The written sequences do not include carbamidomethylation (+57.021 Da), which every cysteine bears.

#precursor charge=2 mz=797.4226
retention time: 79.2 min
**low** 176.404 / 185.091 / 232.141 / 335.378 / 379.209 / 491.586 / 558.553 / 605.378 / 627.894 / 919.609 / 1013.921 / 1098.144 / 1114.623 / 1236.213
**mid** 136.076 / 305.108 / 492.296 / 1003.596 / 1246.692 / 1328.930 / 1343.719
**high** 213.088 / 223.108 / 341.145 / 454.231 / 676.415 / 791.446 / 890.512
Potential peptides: {"SYPDQLVDAIIFGR": "confident"}
Mods: none | Calculated mass: 1592.8199 Da | Precursor error: +6.8 ppm | Intensity explained: 83% | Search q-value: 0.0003 | Protein match: N-acetyltransferase domain-containing protein (SMACR_06064, A0A8S8ZG32) | Protein positions: 213-226 | Taxon: Sordaria macrospora | Residues the ladder does not order: S1-Y2, D4-Q5, G13-R14
What each peak is: 136.076 = Y immonium, 185.091 = internal-PD-CO, 213.088 = internal-PD, 223.108 = a2, 232.141 = y2, 341.145 = internal-PDQ, 379.209 = y3, 454.231 = internal-PDQL, 492.296 = y4, 605.378 = y5, 676.415 = y6, 791.446 = y7, 890.512 = y8, 1003.596 = y9, 1114.623 = y10-NH3, 1246.692 = y11, 1343.719 = y12

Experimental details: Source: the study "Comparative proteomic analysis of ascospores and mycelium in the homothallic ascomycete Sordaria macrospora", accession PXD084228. This one is from Sordaria macrospora. Digest: trypsin. Instrument: Q Exactive HF (fragmentation by HCD).